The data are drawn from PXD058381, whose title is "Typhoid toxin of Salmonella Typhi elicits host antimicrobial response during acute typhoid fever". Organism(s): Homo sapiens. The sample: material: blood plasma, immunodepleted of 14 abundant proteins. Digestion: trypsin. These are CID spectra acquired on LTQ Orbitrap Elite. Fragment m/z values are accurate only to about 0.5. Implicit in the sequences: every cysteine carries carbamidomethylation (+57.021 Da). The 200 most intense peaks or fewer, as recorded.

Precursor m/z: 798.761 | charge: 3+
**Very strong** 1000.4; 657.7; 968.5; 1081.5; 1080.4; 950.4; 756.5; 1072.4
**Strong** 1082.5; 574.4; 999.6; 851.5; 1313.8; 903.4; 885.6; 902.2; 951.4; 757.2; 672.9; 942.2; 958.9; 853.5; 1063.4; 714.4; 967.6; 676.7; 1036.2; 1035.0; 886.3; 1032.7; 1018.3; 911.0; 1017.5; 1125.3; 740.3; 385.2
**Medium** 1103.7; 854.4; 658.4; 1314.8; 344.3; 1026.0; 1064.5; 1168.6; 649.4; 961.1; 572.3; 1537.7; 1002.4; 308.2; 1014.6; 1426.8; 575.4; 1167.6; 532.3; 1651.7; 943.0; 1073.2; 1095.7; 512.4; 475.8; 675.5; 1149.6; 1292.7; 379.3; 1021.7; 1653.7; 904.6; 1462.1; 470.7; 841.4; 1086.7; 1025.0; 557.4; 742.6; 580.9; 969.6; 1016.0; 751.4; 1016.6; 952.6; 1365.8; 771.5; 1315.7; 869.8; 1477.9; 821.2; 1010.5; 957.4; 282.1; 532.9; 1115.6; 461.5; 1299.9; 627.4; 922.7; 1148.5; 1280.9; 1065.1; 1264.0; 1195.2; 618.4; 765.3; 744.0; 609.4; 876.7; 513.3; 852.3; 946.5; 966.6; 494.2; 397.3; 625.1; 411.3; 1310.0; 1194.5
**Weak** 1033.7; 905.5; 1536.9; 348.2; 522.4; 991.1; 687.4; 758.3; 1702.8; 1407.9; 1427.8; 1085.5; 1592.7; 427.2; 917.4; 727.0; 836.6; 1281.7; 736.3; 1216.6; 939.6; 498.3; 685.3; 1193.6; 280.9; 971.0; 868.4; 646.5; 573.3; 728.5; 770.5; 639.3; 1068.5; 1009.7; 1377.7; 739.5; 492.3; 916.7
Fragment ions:
308.2  b(3)-H2O
379.3  b(4)-H2O
397.3  b(4)
494.2  b(5)-H2O
512.4  b(5)
557.4  y(5)-NH3
574.4  y(5)
575.4  y(5) 13C
580.9  b(11)-H2O++
646.5  b(12)++
657.7  y(12)++
658.4  y(6)-NH3
672.9  b(13)-H2O++
675.5  y(6)
714.4  y(13)++
736.3  b(7)-H2O
770.5  y(7)-H2O
821.2  y(15)++
841.4  a(8)
851.5  b(16)-H2O++ or b(8)-H2O
885.6  y(16)++
902.2  b(17)-H2O++
903.4  y(8)
904.6  y(8) 13C
911.0  b(17)++
942.2  y(17)++
968.5  b(9)
969.6  b(9) 13C
999.6  y(18)++
1014.6  y(9)-H2O
1025.0  b(19)++
1032.7  y(9)
1033.7  y(9) 13C
1035.0  y(19)++
1072.4  b(20)-H2O++
1081.5  b(10) or b(20)++
1086.7  y(10)-NH3
1103.7  y(10)
1216.6  y(11)
1313.8  y(12)
1314.8  y(12) 13C
1426.8  y(13)
1427.8  y(13) 13C
Shortlist: {"VPT(fo)ADLEDVLPLAEDITNILSK": "45%", "(fo)-VPTADLEDVLPLAEDITNILSK": "45%"}
Too few site-determining ions to place the modification firmly.
Source protein: Vitamin D-binding protein (GC, P02774) | Organism: Homo sapiens | Neutral mass: 2393.261 Da